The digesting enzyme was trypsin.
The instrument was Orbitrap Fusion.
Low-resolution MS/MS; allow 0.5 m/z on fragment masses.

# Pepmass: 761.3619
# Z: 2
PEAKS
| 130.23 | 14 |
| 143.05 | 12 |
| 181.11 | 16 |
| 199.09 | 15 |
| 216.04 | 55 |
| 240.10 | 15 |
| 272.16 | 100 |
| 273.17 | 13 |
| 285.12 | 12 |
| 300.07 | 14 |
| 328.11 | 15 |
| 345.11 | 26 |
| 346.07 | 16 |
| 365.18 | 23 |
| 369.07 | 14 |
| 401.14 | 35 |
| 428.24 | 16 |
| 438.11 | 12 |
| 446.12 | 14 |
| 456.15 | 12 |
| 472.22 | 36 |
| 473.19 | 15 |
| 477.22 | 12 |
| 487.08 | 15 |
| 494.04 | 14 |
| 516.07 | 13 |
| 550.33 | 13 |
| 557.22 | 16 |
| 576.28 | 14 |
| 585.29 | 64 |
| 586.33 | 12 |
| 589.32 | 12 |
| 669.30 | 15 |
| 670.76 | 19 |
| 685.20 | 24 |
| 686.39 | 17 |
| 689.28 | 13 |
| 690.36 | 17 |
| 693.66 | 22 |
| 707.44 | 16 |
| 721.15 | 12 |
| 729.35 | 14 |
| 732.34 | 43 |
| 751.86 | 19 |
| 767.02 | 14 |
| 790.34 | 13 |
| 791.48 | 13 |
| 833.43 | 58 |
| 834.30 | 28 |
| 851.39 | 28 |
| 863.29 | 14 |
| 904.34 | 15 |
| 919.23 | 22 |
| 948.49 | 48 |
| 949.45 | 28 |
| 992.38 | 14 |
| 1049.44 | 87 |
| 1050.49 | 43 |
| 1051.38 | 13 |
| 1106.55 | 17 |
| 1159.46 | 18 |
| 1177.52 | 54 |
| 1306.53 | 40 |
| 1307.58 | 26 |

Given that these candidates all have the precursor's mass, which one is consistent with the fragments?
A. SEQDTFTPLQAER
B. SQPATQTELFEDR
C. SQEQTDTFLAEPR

It's C: SQEQTDTFLAEPR.

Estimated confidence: high
Labelled peaks:
m/z 199.09: b2-17
m/z 216.04: b2
m/z 272.16: y2
m/z 328.11: b3-17
m/z 345.11: b3
m/z 401.14: y3
m/z 456.15: b4-17
m/z 472.22: y4
m/z 473.19: b4
m/z 557.22: b5-17
m/z 585.29: y5
m/z 586.33: y5 13C
m/z 589.32: y10^2+
m/z 689.28: b6
m/z 732.34: y6
m/z 790.34: b7
m/z 833.43: y7
m/z 834.30: y7 13C
m/z 948.49: y8
m/z 949.45: y8 13C
m/z 1049.44: y9
m/z 1177.52: y10
m/z 1306.53: y11
m/z 1307.58: y11 13C